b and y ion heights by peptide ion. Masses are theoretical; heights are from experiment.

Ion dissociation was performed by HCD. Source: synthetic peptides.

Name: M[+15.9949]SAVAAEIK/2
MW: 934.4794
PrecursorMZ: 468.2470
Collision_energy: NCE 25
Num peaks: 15
147.11 140 y1
235.07 619 b2
260.20 370 y2
306.11 330 b3
315.69 50 y6++
389.24 80 y3
405.18 120 b4
460.28 240 y4
476.22 30 b5
531.31 999 y5
547.25 30 b6
630.38 829 y6
676.30 70 b7
701.42 799 y7
788.45 400 y8

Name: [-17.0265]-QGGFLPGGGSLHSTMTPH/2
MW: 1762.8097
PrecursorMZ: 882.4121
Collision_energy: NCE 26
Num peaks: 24
156.08 70 y1
253.13 310 y2
354.18 40 y3
373.15 450 b4
485.22 10 y4
486.23 110 b5
562.76 10 y11++
586.27 20 y5
639.80 999 y13++
640.31 300 b7
673.30 60 y6
696.34 100 y14++
810.36 60 y7
923.44 20 y8
1010.47 20 y9
1067.49 20 y10
1091.53 30 b12
1124.52 40 y11
1178.56 20 b13
1181.54 70 y12
1278.59 569 y13
1279.61 170 b14
1410.65 30 b15
1511.69 80 b16

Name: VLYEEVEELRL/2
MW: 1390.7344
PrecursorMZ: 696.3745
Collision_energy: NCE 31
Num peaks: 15
132.10 10 y1
213.16 659 b2
288.20 130 y2
376.22 110 b3
401.29 210 y3
505.27 50 b4
530.33 220 y4
590.30 40 y9++
634.31 40 b5
659.37 500 y5
758.44 539 y6
887.48 769 y7
1016.53 709 y8
1179.59 999 y9
1292.67 80 y10

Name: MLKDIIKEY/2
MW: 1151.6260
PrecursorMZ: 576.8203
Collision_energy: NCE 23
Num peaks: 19
182.08 170 y1
245.13 250 b2
311.12 230 y2
373.23 70 b3
421.76 40 b7++
439.22 350 y3
454.76 869 y7++
486.28 999 b8++
488.25 170 b4
511.30 260 y8++
552.30 190 y4
601.34 300 b5
665.39 140 y5
714.42 529 b6
780.41 500 y6
842.52 340 b7
908.51 669 y7
971.56 140 b8
1021.59 110 y8

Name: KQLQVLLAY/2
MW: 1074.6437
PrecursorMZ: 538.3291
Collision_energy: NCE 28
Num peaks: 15
182.08 949 y1
253.12 719 y2
257.16 10 b2
299.19 60 b5++
355.73 290 b6++
366.20 60 y3
370.24 40 b3
412.27 140 b7++
447.79 30 b8++
479.29 30 y4
498.30 60 b4
597.37 390 b5
710.46 739 b6
823.54 999 b7
894.58 649 b8

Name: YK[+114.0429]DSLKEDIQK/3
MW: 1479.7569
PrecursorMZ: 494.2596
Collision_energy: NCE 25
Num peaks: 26
136.07 380 Y immonium
147.11 380 y1
275.17 100 y2
380.71 290 y6++
388.26 320 y3
406.21 160 b2
425.23 40 b6++
437.26 80 y7++
480.77 849 y8++
489.75 110 b7++
503.28 220 y4
521.24 340 b3
538.29 999 y9++
547.26 629 b8++
603.80 320 b9++
608.27 100 b4
632.33 739 y5
659.35 819 y10++
667.83 320 b10++
721.35 490 b5
760.42 240 y6
849.45 50 b6
978.49 30 b7
1075.56 60 y9
1093.52 40 b8
1206.60 50 b9

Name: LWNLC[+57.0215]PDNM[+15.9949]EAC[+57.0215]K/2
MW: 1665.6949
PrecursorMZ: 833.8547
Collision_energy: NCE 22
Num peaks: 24
147.11 40 y1
300.17 240 b2
307.14 60 y2
378.18 60 y3
414.21 360 b3
507.22 180 y4
527.30 230 b4
570.71 60 y9++
627.25 20 y10++
654.26 80 y5
684.27 150 y11++
687.33 280 b5
768.30 50 y6
777.31 80 y12++
883.33 40 y7
899.41 10 b7
980.38 999 y8
1013.45 30 b8
1140.41 450 y9
1160.49 40 b9
1253.50 150 y10
1289.53 20 b10
1360.57 20 b11
1367.54 190 y11

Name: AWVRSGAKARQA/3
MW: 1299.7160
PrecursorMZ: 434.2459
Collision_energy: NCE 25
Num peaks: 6
258.12 176 b2
445.25 176 y4
472.77 59 y9++
522.31 999 y10++
615.35 353 y11++
728.38 59 b7

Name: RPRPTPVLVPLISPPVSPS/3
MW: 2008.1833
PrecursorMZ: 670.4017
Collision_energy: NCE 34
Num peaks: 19
106.05 40 y1
203.10 999 y2
290.13 190 y3
459.29 50 b8++
486.26 20 y5
508.82 160 b9++
557.35 50 b10++
583.31 140 y6
613.89 270 b11++
670.34 260 y7
670.43 130 b12++
713.95 400 b13++
762.47 40 b14++
783.42 10 y8
811.00 60 b15++
860.54 180 b16++
904.05 330 b17++
1016.64 30 b9
1339.86 10 b12

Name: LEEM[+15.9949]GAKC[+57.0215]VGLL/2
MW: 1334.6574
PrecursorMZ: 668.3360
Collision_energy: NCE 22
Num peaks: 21
132.10 115 y1
243.13 192 b2
245.19 192 y2
302.21 192 y3
372.18 77 b3
401.28 38 y4
517.74 77 b9++
519.21 115 b4
546.25 423 b10++
547.27 269 y10++
602.79 999 b11++
611.79 77 y11++
647.27 230 b6
689.40 115 y6
817.46 115 y8
935.40 77 b8
964.50 77 y9
1034.46 384 b9
1091.49 423 b10
1093.54 115 y10
1204.57 115 b11

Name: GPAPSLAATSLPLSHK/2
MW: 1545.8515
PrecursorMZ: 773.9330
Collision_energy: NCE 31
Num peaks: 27
147.11 70 y1
155.08 340 b2
226.12 270 b3
284.17 140 y2
323.17 30 b4
371.20 190 y3
410.20 30 b5
477.27 60 y9++
484.29 20 y4
523.29 240 b6
569.33 60 y11++
581.34 889 y5
594.32 120 b7
612.85 60 y12++
661.38 999 y13++
665.36 70 b8
694.42 180 y6
696.90 30 y14++
781.46 360 y7
882.50 579 y8
953.54 829 y9
966.53 30 b11
1024.58 889 y10
1137.66 210 y11
1224.69 250 y12
1321.75 380 y13
1392.78 160 y14